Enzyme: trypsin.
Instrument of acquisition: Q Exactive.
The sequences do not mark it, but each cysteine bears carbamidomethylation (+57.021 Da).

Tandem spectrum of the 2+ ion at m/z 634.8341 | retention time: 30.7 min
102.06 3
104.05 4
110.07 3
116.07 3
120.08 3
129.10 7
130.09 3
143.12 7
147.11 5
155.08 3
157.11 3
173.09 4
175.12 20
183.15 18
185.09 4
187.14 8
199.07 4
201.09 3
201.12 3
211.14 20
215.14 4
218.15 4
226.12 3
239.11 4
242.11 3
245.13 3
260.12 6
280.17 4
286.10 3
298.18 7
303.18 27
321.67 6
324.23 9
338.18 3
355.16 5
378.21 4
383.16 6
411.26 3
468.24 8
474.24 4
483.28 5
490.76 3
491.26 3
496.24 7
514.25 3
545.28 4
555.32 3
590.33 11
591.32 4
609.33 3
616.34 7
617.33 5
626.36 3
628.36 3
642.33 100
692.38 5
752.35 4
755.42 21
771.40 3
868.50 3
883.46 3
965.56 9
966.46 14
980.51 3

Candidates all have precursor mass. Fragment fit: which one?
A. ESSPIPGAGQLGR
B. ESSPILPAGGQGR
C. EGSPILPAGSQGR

B, sequence ESSPILPAGGQGR.

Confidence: 0.99
Fragment annotation:
175.12: y(1)
474.24: y(5)
545.28: y(6)
642.33: y(7)
321.67: y(7) 2+
755.42: y(8)
378.21: y(8) 2+
868.50: y(9)
965.56: y(10)
483.28: y(10) 2+
514.25: b(5)
157.11: y(1)-H2O
199.07: b(2)-H2O
286.10: b(3)-H2O
383.16: b(4)-H2O
496.24: b(5)-H2O
609.33: b(6)-H2O
102.06: a(1)
183.15: int. PI-CO
185.09: int. SP
211.14: int. PI
226.12: int. PAG
280.17: int. SPI-H2O
298.18: int. SPI
324.23: int. PIL
411.26: int. SPIL